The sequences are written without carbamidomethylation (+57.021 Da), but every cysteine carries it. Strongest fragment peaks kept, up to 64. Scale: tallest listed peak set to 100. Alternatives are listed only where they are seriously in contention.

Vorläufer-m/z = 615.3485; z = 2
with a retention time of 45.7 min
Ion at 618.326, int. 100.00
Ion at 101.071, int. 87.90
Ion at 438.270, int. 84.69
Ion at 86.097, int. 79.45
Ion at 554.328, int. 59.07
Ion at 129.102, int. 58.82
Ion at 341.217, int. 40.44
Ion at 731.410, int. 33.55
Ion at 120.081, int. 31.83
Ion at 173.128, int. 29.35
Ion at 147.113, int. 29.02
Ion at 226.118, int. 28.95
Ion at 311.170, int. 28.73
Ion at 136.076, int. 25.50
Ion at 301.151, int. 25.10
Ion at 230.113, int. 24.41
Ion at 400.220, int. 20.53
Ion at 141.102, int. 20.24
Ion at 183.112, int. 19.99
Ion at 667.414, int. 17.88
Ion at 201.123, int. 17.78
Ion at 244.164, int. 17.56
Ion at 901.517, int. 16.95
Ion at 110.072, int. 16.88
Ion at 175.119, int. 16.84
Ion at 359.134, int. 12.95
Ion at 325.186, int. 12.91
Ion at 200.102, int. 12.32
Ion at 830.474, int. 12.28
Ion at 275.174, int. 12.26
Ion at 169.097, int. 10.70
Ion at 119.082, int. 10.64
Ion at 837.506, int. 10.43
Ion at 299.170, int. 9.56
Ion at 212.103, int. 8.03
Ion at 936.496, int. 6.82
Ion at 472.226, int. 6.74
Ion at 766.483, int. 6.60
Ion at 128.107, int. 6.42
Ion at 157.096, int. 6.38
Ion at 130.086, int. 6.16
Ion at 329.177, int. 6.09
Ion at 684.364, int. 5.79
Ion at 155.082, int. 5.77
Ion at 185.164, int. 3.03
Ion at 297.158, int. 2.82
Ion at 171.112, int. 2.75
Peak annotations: 147.113 y1 | 618.326 y5 | 731.410 y6 | 830.474 y7 | 901.517 y8 | 201.123 b2 | 329.177 b3 | 400.220 b4 | 129.102 y1-H2O | 130.086 y1-NH3 | 554.328 y5-CH4SO | 301.151 y5-NH3++ | 667.414 y6-CH4SO | 766.483 y7-CH4SO | 183.112 b2-H2O | 311.170 b3-H2O | 173.128 a2 | 299.170 internal QAV | 325.186 internal LPN | 86.097 imm. L/I | 101.071 imm. Q
Best match: VTQAVLPNM(ox)LK
Reliability: near certain, 99%
Modified residues: oxidation on M9 | Mass error: -2.0 ppm | Bond coverage: 6 of 10 | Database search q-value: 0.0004 | Observed mass: 1228.682 Da

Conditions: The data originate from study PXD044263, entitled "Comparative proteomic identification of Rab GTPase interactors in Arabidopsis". The material is from Arabidopsis thaliana. Recorded for this sample: strain: Col-0; material: roots; treatment: naphthyl acetic acid; dose: 5 µM; time: 3 days after treatment (17 days growth); medium: 0.3x Murashige and Skoog, 1% sucrose, liquid; extract: anti-GFP co-immunoprecipitation of crosslinked microsomes. Peptides were produced with trypsin as the protease. The spectra were recorded on Q Exactive.